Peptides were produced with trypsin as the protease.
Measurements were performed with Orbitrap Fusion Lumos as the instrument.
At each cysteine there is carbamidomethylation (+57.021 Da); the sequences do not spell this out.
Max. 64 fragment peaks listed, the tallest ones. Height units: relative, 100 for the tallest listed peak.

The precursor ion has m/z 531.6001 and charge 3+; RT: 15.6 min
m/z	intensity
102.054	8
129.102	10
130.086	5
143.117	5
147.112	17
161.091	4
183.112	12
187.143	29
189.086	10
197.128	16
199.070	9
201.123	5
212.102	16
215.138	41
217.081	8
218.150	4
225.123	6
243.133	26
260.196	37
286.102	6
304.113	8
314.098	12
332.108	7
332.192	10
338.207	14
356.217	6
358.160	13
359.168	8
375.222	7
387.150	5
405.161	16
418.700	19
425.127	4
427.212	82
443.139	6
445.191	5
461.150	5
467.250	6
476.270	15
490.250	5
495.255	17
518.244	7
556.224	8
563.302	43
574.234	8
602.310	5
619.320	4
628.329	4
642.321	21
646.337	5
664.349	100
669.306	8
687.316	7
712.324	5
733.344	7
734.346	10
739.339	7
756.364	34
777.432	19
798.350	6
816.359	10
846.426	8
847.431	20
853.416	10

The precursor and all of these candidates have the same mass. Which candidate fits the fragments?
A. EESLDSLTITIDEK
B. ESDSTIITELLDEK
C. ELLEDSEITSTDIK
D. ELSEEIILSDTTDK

Best fit: C
Ion matches (b and y): 2 for A, 4 for B, 11 for C and 2 for D.

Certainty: firm
Ion assignments: 102.054 a1, 129.102 y1-H2O, 130.086 y1-NH3, 147.112 y1, 161.091 internal-TS-CO, 189.086 internal-TS, 199.070 internal-SE-H2O, 215.138 a2, 217.081 internal-SE, 225.123 b2-H2O, 243.133 b2, 260.196 y2, 286.102 internal-STD-H2O, 304.113 internal-STD, 314.098 internal-EDS-H2O, 332.108 internal-EDS, 338.207 b3-H2O, 356.217 b3, 358.160 internal-LED, 375.222 y3, 405.161 internal-TSTD, 445.191 internal-LEDS, 461.150 internal-EDSE, 467.250 b4-H2O, 476.270 y4, 563.302 y5, 646.337 y6-H2O, 664.349 y6, 669.306 b6-H2O, 687.316 b6, 777.432 y7, 798.350 b7-H2O, 816.359 b7